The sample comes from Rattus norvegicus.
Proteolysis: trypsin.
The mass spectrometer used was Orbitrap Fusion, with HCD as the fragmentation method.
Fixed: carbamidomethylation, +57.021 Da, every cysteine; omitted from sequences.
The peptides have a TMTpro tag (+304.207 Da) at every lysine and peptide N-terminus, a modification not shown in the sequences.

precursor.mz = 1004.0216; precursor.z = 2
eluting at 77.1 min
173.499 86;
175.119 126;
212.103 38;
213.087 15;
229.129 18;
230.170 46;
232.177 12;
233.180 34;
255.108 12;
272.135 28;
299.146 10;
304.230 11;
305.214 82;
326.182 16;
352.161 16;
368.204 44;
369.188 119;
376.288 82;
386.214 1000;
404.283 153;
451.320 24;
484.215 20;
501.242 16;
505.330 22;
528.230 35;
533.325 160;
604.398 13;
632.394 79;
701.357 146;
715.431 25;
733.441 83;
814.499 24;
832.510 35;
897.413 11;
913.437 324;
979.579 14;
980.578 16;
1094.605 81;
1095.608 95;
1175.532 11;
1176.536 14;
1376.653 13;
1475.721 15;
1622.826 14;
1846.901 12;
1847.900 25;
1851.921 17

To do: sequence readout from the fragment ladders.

In neutral form, the 2+ precursor at m/z 1004.0216 has a mass of 2006.029 Da.

Stepping through the y ions from the C-terminus, beginning from water plus a proton (19.018):
y1 175.119: +156.101 = R
y3 386.214: +211.095 = a gap, perhaps N + P
y4 501.242: +115.028 = D
y6 701.357: +200.115 = a gap, perhaps L/I + S, or T + V
y8 913.437: +212.080 = a gap, perhaps D + P
y10 1175.532: +262.095 = a gap, perhaps D + F, or M + M
Delta (MH+ - last y): 831.50 = a gap (residues unknown)

b series, read from the N-terminus, beginning at a proton (1.007):
b1 404.283: +403.276 = V with the terminal +304.21
b2 533.325: +129.042 = E
b3 632.394: +99.069 = V
b4 733.441: +101.047 = T
b5 832.510: +99.069 = V
b6 979.579: +147.069 = F
b7 1094.605: +115.026 = D

These singly charged ions give only part of the sequence: VEVTVFD<212.080><200.115>D<211.095>R.

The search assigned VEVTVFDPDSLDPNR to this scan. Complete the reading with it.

212.080 Da is PD, whose residues add up to 212.080.
200.115 Da is SL, whose residues add up to 200.116.
211.095 Da is PN, whose residues add up to 211.096.
The peptide's calculated mass is 2006.028 Da.

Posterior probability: 99%
Fragment ions:
mz,ion
175.119,y1
212.103,internal PN
213.087,internal DP
272.135,y2-NH3
305.214,cleaved tag
368.204,y3-H2O
369.188,y3-NH3
376.288,a1
386.214,y3
404.283,b1
484.215,y4-NH3
501.242,y4
505.330,a2
528.230,internal PDSLD
533.325,b2
604.398,a3
632.394,b3
701.357,y6
715.431,b4-H2O
733.441,b4
814.499,b5-H2O
832.510,b5
913.437,y8
979.579,b6
980.578,b6 isotope
1094.605,b7
1095.608,b7 isotope
1175.532,y10
1176.536,y10 isotope